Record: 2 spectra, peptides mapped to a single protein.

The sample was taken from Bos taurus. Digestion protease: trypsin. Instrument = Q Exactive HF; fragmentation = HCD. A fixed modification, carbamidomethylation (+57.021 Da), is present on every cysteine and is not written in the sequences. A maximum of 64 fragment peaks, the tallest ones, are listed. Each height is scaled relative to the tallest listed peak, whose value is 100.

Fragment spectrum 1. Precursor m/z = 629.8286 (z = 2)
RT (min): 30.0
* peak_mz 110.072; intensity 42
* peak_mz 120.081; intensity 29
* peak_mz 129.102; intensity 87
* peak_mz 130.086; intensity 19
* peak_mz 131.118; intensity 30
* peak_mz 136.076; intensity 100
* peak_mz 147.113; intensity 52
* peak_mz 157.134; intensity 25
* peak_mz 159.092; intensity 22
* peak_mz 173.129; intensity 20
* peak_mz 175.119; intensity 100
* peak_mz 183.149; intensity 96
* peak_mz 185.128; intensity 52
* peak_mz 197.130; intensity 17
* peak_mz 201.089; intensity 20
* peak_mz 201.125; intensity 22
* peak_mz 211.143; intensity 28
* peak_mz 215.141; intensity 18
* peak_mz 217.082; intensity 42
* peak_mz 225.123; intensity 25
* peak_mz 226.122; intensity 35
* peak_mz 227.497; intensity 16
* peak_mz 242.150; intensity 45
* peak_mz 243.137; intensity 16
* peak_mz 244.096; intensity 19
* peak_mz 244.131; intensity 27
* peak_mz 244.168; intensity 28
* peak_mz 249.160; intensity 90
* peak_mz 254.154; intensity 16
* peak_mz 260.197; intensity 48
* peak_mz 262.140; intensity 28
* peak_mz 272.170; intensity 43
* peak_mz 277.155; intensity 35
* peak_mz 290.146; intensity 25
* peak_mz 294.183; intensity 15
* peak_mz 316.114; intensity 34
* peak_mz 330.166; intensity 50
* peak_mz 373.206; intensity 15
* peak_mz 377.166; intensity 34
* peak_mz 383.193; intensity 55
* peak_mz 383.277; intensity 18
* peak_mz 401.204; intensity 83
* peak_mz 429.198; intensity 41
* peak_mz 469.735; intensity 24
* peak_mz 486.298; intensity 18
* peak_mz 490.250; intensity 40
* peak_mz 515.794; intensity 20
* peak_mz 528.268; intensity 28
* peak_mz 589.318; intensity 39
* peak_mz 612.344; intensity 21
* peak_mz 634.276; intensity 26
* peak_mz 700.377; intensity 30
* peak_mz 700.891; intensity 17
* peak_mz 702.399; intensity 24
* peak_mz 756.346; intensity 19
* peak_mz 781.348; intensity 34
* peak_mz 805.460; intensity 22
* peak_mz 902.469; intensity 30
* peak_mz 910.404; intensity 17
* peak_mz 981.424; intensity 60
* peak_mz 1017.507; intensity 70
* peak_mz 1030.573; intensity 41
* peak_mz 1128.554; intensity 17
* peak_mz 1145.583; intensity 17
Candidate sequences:
1. IQDAEIVLDKD (confidence 99%)
Annotation:
y(9)	1017.507
b(2)	242.150
y(4)	490.250
y(5)	589.318
y(3)	377.166
y(8)	902.469
y(2)	262.140
y(2)-H2O	244.131
b(2)-NH3	225.123
y(6)	702.399
y(10)-NH3	1128.554
y(10)	1145.583

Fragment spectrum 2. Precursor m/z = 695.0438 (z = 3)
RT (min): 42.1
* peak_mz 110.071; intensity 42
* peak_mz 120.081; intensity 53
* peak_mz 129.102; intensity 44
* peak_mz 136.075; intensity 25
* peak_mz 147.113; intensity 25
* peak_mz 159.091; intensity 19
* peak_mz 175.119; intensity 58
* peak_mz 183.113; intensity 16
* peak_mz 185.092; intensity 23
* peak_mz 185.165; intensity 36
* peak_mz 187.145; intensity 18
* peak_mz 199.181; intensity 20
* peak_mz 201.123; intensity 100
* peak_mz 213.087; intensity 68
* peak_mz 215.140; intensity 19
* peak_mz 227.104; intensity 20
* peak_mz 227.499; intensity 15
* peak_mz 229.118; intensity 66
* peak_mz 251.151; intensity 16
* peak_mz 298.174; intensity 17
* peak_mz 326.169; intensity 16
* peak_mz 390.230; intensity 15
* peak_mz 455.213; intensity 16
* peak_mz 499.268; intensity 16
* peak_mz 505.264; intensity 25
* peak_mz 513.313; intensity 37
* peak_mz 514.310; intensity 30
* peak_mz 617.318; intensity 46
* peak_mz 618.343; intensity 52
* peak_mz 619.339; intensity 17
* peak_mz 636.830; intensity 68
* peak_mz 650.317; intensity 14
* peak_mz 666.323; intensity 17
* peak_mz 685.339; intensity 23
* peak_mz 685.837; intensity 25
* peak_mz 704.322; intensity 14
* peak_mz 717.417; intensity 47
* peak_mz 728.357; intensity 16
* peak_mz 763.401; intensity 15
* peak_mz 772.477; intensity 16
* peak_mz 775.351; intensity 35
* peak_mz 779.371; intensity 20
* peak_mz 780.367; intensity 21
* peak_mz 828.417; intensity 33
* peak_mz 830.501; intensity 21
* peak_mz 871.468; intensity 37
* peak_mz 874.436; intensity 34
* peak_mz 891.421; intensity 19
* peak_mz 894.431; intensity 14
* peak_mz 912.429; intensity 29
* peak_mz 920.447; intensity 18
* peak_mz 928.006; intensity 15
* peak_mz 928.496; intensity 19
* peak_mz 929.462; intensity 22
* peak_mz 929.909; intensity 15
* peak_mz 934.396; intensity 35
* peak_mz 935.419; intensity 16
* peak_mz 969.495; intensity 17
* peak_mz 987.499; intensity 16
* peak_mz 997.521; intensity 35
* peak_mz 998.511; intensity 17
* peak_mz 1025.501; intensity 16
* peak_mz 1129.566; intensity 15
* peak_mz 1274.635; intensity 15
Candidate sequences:
1. EVLPEKIQ[Deamidated]DAEIVLDKDK (confidence 90%)
Annotation:
a(2)	201.123
b(2)	229.118
y(5)	618.343
y(6)	717.417
y(1)-H2O	129.102
y(15)++	871.468
y(4)	505.264
y(1)	147.113
y(7)	830.501
y(16)++	928.006
y(11)	1274.635
y(3)	390.230

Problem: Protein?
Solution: BPI fold containing family A, member 2C (BSP30C, Q0PH99).

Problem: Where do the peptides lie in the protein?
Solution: EVLPEKIQDAEIVLDKDK (72-89), IQDAEIVLDKD (78-88).

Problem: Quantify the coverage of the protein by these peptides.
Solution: Of 251 residues, they cover 18 (7%).